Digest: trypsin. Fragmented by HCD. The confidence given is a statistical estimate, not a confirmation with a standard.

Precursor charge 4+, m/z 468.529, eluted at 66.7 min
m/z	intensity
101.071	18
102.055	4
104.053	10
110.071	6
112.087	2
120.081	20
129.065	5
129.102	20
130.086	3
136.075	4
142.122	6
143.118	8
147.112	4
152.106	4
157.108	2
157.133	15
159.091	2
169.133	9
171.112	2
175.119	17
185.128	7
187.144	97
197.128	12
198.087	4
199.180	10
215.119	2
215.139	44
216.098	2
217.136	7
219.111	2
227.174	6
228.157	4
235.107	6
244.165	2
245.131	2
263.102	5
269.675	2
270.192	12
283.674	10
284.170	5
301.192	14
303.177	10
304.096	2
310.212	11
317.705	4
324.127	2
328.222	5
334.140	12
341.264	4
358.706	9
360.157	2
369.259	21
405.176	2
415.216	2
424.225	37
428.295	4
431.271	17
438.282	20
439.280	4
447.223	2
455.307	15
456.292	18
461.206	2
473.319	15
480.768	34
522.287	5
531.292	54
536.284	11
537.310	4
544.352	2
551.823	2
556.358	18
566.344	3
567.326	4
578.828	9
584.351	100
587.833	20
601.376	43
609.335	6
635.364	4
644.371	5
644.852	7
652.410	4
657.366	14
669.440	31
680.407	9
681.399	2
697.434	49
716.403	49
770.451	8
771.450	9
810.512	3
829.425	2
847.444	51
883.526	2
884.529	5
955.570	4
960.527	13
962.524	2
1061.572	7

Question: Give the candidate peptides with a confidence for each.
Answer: {"RIVSQLLTLMDGLKQR": "99%"}

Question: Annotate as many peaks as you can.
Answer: 101.071 -> immonium Q; 104.053 -> immonium M; 112.087 -> immonium R-NH3; 143.118 -> internal-GL-CO; 157.108 -> y1-H2O; 171.112 -> internal-GL; 175.119 -> y1; 187.144 -> internal-LT-CO; 197.128 -> internal-LT-H2O; 198.087 -> internal-SQ-H2O; 199.180 -> internal-LL-CO; 215.139 -> internal-LT; 216.098 -> internal-SQ; 217.136 -> internal-LM-CO; 227.174 -> internal-LL; 245.131 -> internal-LM; 270.192 -> b2; 283.674 -> b5-H2O++; 301.192 -> y5++; 303.177 -> y2; 304.096 -> internal-MDG; 310.212 -> internal-LLT-H2O; 328.222 -> internal-LLT; 341.264 -> a3; 358.706 -> y6++; 360.157 -> internal-LMD; 369.259 -> b3; 415.216 -> y7-H2O++; 424.225 -> y7++; 428.295 -> a4; 431.271 -> y3; 438.282 -> b4-H2O; 456.292 -> b4; 461.206 -> internal-TLMD; 480.768 -> y8++; 522.287 -> y9-H2O++; 531.292 -> y9++; 544.352 -> y4; 556.358 -> a5; 566.344 -> b5-H2O; 567.326 -> b5-NH3; 578.828 -> y10-H2O++; 584.351 -> b5; 587.833 -> y10++; 601.376 -> y5; 635.364 -> y11-H2O++; 644.371 -> y11++; 669.440 -> a6; 680.407 -> b6-NH3; 697.434 -> b6; 716.403 -> y6; 810.512 -> b7; 829.425 -> y7-H2O; 847.444 -> y7; 960.527 -> y8; 1061.572 -> y9

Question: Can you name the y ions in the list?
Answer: y1, y2, y3, y4, y5, y6, y7, y8, y9, y10 and y11.

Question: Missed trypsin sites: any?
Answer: 2 altogether: after R1 and K14.